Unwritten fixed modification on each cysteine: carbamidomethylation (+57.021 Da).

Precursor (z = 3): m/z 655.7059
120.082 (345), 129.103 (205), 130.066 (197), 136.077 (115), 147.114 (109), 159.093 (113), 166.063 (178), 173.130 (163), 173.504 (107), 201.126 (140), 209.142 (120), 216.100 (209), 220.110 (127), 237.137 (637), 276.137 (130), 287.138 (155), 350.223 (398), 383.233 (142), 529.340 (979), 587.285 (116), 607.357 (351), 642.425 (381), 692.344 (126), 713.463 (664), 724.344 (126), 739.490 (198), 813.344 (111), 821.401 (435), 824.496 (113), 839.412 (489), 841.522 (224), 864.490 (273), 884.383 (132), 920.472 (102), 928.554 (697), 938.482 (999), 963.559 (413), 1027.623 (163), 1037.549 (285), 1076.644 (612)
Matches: {"KPQPDWSVVSQALPTLAK": "almost certain, 99%"}
Mods: none
Mass error: +11.6 ppm
Cleavages seen: 8 of 17
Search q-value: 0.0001
Protein match: Importin subunit alpha (SRP1, Q02821)
Order not fixed by the main ion series: K1-S7, P14-A17
What each peak is: 147.114 y1; 529.340 y5; 642.425 y6; 713.463 y7; 841.522 y8; 928.554 y9; 1027.623 y10; 839.412 b7; 938.482 b8; 1037.549 b9; 129.103 y1-H2O; 201.126 y2-NH3; 824.496 y8-NH3; 821.401 b7-H2O; 920.472 b8-H2O; 216.100 internal SQ; 287.138 internal SQA; 383.233 internal ALPT; 159.093 Imm-W

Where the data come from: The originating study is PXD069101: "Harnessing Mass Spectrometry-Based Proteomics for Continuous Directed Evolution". Sample origin: Saccharomyces cerevisiae. Yeast OrthoRep populations carrying the Arabidopsis methionine synthases AtMS1 or AtMS2 were continuously evolved under rising selenomethionine in methionine-free medium. Label-free untargeted proteomics compared evolved with unevolved (starter) populations of each enzyme to assess target enzyme abundance and host methionine metabolic adaptation. Experimental condition: method: nano C18 LC, Orbitrap Fusion DDA, label-free. The sample was digested using trypsin. Fragment ions were generated by HCD.